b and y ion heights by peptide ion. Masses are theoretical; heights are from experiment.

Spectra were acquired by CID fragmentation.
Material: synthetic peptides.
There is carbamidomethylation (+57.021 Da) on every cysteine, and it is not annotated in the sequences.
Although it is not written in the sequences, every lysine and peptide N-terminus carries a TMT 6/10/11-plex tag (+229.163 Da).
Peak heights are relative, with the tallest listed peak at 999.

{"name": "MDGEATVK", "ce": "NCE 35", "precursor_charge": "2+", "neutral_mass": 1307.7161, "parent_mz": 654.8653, "x": [361.211, 376.276, 388.739, 417.250, 474.764, 475.344, 476.238, 533.259, 576.392, 647.429, 662.302, 733.339, 776.472, 833.493, 834.386, 933.455, 948.520], "ab": [100, 480, 20, 10, 30, 260, 999, 90, 270, 280, 210, 450, 50, 929, 490, 200, 280], "label": ["b1", "y1", "y5++", "y6++", "y7++", "y2", "b2", "b3", "y3", "y4", "b4", "b5", "y5", "y6", "b6", "b7", "y7"]}

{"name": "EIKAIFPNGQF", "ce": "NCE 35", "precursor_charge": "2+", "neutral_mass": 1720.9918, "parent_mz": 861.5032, "x": [294.145, 351.166, 359.213, 472.297, 507.342, 562.262, 580.876, 629.402, 682.400, 686.424, 709.330, 714.934, 778.964, 822.414, 829.555, 893.452, 900.592, 1013.676, 1160.744, 1250.709, 1363.794, 1371.840, 1428.861], "ab": [10, 10, 70, 30, 170, 370, 390, 40, 20, 190, 360, 190, 999, 30, 230, 10, 180, 579, 969, 50, 60, 20, 20], "label": ["y2", "y3", "b1", "b2", "b5++", "y5", "b6++", "b7++", "y10++", "b8++", "y6", "b9++", "b10++", "y7", "b3", "y8", "b4", "b5", "b6", "y9", "y10", "b8", "b9"]}

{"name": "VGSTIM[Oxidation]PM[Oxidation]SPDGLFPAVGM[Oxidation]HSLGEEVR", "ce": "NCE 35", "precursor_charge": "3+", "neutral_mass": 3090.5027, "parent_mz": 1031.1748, "x": [565.767, 574.340, 589.294, 615.301, 687.424, 699.346, 702.378, 772.880, 789.410, 834.459, 857.933, 926.469, 931.512, 963.973, 1073.504, 1078.547, 1129.533, 1130.526, 1152.057, 1165.579, 1195.573, 1203.050, 1229.594, 1300.631, 1345.147, 1377.659, 1382.143, 1397.684, 1409.669, 1459.203, 1544.753, 1547.765, 1694.833, 1862.923, 1961.991], "ab": [95, 143, 190, 95, 428, 619, 143, 238, 238, 999, 523, 190, 48, 238, 48, 143, 285, 523, 95, 333, 95, 95, 95, 95, 95, 476, 48, 951, 95, 95, 190, 190, 285, 48, 48], "label": ["y10++", "b4", "y5", "y11++", "b5", "y13++", "y6", "y14++", "y7", "b6", "y16++", "y8", "b7", "y18++", "y9", "b8", "y21++", "y10", "b20++", "b9", "b21++", "y22++", "y11", "y12", "b24++", "b11", "y26++", "y13", "b25++", "b26++", "y14", "b13", "b14", "b16", "b17"]}

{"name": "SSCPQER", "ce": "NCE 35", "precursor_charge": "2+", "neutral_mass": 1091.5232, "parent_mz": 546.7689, "x": [175.119, 304.162, 317.202, 345.155, 404.234, 432.220, 529.273, 564.265, 661.318, 689.304, 776.336, 789.376, 918.419], "ab": [280, 50, 160, 10, 130, 40, 450, 999, 50, 120, 250, 430, 759], "label": ["y1", "y2", "b1", "y5++", "b2", "y3", "y4", "b3", "b4", "y5", "y6", "b5", "b6"]}

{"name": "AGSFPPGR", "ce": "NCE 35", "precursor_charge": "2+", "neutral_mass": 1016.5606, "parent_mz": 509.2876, "x": [175.119, 301.207, 329.193, 330.677, 358.229, 359.188, 426.246, 445.261, 573.314, 592.329, 660.346, 689.382, 717.368, 843.456], "ab": [130, 110, 50, 10, 80, 10, 290, 290, 100, 999, 70, 80, 300, 230], "label": ["y1", "b1", "y3", "y6++", "b2", "y7++", "y4", "b3", "y5", "b4", "y6", "b5", "y7", "b7"]}

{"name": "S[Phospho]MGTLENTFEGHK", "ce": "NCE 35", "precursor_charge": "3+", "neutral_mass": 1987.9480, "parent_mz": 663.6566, "x": [257.171, 285.682, 350.203, 376.276, 397.169, 423.737, 474.261, 513.335, 528.209, 531.282, 570.356, 585.231, 595.804, 652.346, 686.278, 699.399, 702.870, 731.380, 796.901, 799.362, 807.347, 846.467, 928.405, 947.515, 1042.448, 1061.558, 1143.495, 1419.606, 1476.628], "ab": [110, 140, 70, 589, 60, 190, 120, 350, 40, 230, 999, 160, 599, 250, 40, 410, 70, 80, 140, 110, 150, 170, 150, 40, 50, 40, 10, 40, 20], "label": ["y2++", "y3++", "y4++", "y1", "b1", "y5++", "y6++", "y2", "b2", "y7++", "y3", "b3", "y8++", "y9++", "b4", "y4", "y10++", "y11++", "y12++", "b5", "b12++", "y5", "b6", "y6", "b7", "y7", "b8", "b10", "b11"]}

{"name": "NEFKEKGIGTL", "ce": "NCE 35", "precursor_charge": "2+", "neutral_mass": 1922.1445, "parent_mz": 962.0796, "x": [344.213, 473.256, 473.792, 553.816, 620.324, 652.421, 725.955, 732.445, 760.956, 790.477, 817.534, 846.008, 896.532, 946.577, 977.582, 1106.625, 1303.835, 1450.903, 1463.883, 1579.946], "ab": [50, 110, 20, 30, 50, 20, 210, 440, 450, 70, 999, 390, 420, 110, 110, 290, 70, 120, 10, 40], "label": ["b1", "b2", "y7++", "b5++", "b3", "y8++", "y9++", "b6++", "b7++", "y10++", "y6", "b9++", "b10++", "y7", "b4", "b5", "y8", "y9", "b6", "y10"]}

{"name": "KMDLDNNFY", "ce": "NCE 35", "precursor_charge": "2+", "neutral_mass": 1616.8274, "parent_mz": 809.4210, "x": [329.150, 443.193, 473.793, 531.307, 557.235, 587.428, 588.328, 645.350, 672.262, 718.469, 785.346, 833.496, 946.580, 1031.414, 1061.607, 1175.649, 1289.692], "ab": [50, 10, 40, 869, 140, 100, 170, 999, 20, 789, 80, 230, 40, 10, 120, 30, 30], "label": ["y2", "y3", "b4++", "b5++", "y4", "b1", "b6++", "b7++", "y5", "b2", "y6", "b3", "b4", "y8", "b5", "b6", "b7"]}

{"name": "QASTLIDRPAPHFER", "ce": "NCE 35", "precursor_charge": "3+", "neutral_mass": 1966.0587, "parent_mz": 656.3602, "x": [294.648, 304.162, 343.174, 358.229, 427.219, 429.266, 451.230, 505.270, 516.298, 557.825, 562.783, 588.289, 606.351, 617.346, 619.325, 641.869, 675.867, 685.342, 690.396, 726.391, 730.430, 756.379, 758.925, 769.907, 805.426, 832.460, 843.514, 853.432, 896.981, 958.541, 1009.533, 1114.642, 1282.732], "ab": [20, 20, 50, 100, 30, 70, 50, 979, 70, 320, 40, 40, 40, 180, 50, 330, 50, 170, 110, 30, 240, 100, 340, 120, 310, 300, 130, 649, 999, 509, 40, 20, 10], "label": ["y4++", "y2", "y5++", "b1", "y7++", "b2", "y3", "y8++", "b3", "b8++", "y9++", "y4", "b9++", "b4", "y10++", "b10++", "y11++", "y5", "b11++", "y12++", "b5", "y6", "b12++", "y13++", "y14++", "b13++", "b6", "y7", "b14++", "b7", "y8", "b8", "b10"]}